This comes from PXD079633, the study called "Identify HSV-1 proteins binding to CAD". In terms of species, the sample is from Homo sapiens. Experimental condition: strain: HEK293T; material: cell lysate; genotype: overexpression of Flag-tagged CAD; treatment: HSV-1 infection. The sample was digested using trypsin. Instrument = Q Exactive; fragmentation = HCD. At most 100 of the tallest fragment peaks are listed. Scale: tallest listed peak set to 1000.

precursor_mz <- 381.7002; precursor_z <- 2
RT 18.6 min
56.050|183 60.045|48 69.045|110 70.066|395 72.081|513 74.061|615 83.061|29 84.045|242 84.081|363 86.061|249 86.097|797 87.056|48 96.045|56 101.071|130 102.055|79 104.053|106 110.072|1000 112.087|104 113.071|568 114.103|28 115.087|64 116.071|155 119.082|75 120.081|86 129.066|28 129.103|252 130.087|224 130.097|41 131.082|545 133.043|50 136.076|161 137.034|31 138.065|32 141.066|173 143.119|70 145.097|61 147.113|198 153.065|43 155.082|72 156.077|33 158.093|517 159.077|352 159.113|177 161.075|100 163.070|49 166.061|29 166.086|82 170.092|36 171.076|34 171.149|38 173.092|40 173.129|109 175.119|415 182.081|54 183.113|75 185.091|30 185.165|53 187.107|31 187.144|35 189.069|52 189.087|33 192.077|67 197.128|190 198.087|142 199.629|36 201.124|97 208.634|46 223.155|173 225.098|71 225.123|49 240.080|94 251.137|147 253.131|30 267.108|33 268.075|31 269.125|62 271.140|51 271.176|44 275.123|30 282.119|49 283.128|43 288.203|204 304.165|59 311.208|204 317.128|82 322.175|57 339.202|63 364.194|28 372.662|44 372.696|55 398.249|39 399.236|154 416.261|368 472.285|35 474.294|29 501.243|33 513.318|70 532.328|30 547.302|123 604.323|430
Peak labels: y1 = 175.119, y2 = 288.203, y3 = 416.261, y4 = 547.302, y5 = 604.323, b2 = 159.077, y1-NH3 = 158.093, y2-NH3 = 271.176, y3-H2O = 398.249, y3-NH3 = 399.236, b2-H2O = 141.066, b3-H2O = 198.087, a2 = 131.082, prec-H2O++ = 372.696, int GMQ = 317.128, Imm-T = 74.061, Imm-Q-NH3 = 84.045, Imm-L/I = 86.097, Imm-Q = 101.071, Imm-M = 104.053, Imm-R-NH3 = 112.087
Sequence: GTGMQIR - confident, 98%
PTMs: none
Precursor mass error: +0.6 ppm
Matched intensity: 40%
Backbone bonds with an ion: 5 of 6
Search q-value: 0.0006
Source protein: DnaJ homolog subfamily A member 1 (DNAJA1, P31689)
Organism: Homo sapiens
Measured neutral mass: 761.386 Da
Residues the ladder does not order: G1-T2